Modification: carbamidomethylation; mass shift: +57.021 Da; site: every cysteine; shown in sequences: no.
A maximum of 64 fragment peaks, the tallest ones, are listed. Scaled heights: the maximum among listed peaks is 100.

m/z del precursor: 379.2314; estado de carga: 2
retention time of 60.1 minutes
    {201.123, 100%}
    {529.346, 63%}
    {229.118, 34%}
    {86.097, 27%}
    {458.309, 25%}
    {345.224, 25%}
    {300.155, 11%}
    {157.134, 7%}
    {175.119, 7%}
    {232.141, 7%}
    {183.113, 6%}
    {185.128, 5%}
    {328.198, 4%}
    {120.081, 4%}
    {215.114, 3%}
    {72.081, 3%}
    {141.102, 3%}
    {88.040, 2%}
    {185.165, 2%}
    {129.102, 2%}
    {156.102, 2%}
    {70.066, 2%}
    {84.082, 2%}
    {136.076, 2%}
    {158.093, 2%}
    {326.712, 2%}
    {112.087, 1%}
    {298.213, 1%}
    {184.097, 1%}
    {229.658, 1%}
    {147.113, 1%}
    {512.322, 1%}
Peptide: DLAILGR (confidence 0.75) or DLALLGR (confidence 0.20)
Ions assigned (first sequence): y1 (175.119); y2 (232.141); y3 (345.224); y4 (458.309); y4++ (229.658); y5 (529.346); b2 (229.118); b3 (300.155); y1-NH3 (158.093); y2-NH3 (215.114); y3-NH3 (328.198); y5-NH3 (512.322); a1 (88.040); a2 (201.123); int. LA-CO (157.134); int. LA (185.128); int. LAI (298.213); imm. L/I (86.097); imm. R-NH3 (112.087)

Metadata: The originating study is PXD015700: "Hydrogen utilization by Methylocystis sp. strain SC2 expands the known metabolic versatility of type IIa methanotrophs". In terms of species, the sample is from Methylocystis hydrogenophila. The study tests whether the type IIa methanotroph Methylocystis sp. strain SC2 can use hydrogen together with methane to raise biomass and protein yield. Cultures were grown at different CH4/O2 ratios with or without added H2, and their proteomes were compared by label-free proteomics. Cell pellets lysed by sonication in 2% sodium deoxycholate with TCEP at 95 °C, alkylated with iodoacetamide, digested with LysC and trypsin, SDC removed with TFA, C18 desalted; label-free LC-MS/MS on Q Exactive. Conditions of this sample: strain: SC2; material: cells. Protease used: trypsin. Data were collected on Q Exactive.